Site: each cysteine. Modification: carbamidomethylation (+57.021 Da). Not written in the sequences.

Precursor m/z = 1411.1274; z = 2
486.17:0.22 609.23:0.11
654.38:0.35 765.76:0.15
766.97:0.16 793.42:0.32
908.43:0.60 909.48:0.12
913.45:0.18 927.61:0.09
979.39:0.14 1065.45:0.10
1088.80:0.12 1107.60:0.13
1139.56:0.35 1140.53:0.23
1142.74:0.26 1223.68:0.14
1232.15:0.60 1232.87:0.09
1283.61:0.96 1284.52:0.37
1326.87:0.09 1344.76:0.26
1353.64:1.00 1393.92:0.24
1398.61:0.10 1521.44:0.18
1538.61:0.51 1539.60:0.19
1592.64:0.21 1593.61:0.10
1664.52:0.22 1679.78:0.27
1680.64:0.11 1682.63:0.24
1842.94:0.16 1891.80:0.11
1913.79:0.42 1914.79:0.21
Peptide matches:
- N[+0.9840]GADHLLADAYSGHDGSPEMQPAPQNK - highly likely, 95%
Modifications: deamidation on N1
Molecular formula: C118H177N35O44S
Theoretical neutral mass: 2820.2409 Da
Error: -0.2 ppm
Share of listed intensity explained: 81%
Bond coverage: 14 of 26
Protein match: NMDA receptor synaptonuclear signaling and neuronal migration factor (NSMF, Q6X4W1)
Residues: 42-68
Species: Homo sapiens
Residues whose order the peaks leave open: G2-D4, H5-L6, L7-A8, G13-H14, G16-S17, P18-E19, M20-Q21, P22-A23, P24-K27
Marked peaks: y26^2+ at 1353.64, y12 at 1283.61, y23^2+ at 1232.15, b9 at 908.43, b15 at 1538.61, y18 at 1913.79, y12 isotope at 1284.52, y6 at 654.38, y10 at 1139.56, b8 at 793.42, y16 at 1679.78, y26-H2O^2+ at 1344.76, b17 at 1682.63, y10 isotope at 1140.53, y4 at 486.17, y18 isotope at 1914.79, y15 at 1592.64, b15 isotope at 1539.60, y8 at 913.45, y17 at 1842.94, b10 at 979.39, b9 isotope at 909.48, b6 at 609.23, b19-NH3 at 1891.80, y16 isotope at 1680.64, y13 at 1398.61, y15 isotope at 1593.61

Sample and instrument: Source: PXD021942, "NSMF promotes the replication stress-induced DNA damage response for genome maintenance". The sample under study is from Homo sapiens. Experimental condition: strain: HEK293T; material: cell lysate; extract: FLAG-M2 immunoprecipitation, in-gel digest. The digesting enzyme was trypsin. Precursors were fragmented using CID; instrument: Orbitrap Fusion Lumos. MS2 resolution: low (0.5 m/z tolerance).